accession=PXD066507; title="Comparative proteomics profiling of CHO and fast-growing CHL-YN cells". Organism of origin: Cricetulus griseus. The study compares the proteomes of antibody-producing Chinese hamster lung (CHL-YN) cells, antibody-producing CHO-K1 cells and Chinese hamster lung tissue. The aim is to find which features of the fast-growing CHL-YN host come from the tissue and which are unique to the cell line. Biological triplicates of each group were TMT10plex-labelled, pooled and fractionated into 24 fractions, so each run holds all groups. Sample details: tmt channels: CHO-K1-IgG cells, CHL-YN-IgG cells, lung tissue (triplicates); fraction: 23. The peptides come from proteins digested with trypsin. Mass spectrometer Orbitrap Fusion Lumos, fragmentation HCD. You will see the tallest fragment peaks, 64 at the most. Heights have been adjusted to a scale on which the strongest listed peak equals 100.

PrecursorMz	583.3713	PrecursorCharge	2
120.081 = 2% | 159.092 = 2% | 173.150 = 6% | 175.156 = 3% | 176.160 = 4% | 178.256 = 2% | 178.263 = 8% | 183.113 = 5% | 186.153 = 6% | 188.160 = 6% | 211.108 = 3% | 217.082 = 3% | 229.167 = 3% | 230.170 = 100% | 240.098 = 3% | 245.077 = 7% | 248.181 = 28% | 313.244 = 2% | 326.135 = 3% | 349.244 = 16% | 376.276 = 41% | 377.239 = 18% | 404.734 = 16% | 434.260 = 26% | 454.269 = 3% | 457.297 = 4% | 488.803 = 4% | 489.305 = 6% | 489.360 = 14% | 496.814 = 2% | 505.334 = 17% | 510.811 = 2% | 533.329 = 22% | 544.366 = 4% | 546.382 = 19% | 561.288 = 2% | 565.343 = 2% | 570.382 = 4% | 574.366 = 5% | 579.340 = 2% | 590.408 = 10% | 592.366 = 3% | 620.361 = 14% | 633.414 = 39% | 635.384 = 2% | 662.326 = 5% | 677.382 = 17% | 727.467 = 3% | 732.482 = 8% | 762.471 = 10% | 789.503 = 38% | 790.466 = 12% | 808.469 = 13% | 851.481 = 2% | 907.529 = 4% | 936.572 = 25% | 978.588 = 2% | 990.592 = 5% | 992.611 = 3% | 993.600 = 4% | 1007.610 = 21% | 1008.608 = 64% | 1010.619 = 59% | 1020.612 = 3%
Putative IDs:
#1 (+229.16)-FGVSGLK(+229.16) (confidence 99%)
Formula: C49[13C]8H94N10[15N]2O13; Monoisotopic mass: 1164.7272 Da; Bonds covered: 6 of 6; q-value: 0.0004
Fragment assignments: immonium F = 120.08; whole tag = 230.17; a1 = 349.24; y1 = 376.28; b1 = 377.24; b2 = 434.26; y2 = 489.36; a3 = 505.33; b3 = 533.33; y3 = 546.38; p-H2O 2+ = 574.37; a4 = 592.37; b4 = 620.36; y4 = 633.41; b5 = 677.38; y5 = 732.48; a6 = 762.47; y6 = 789.50; b6 = 790.47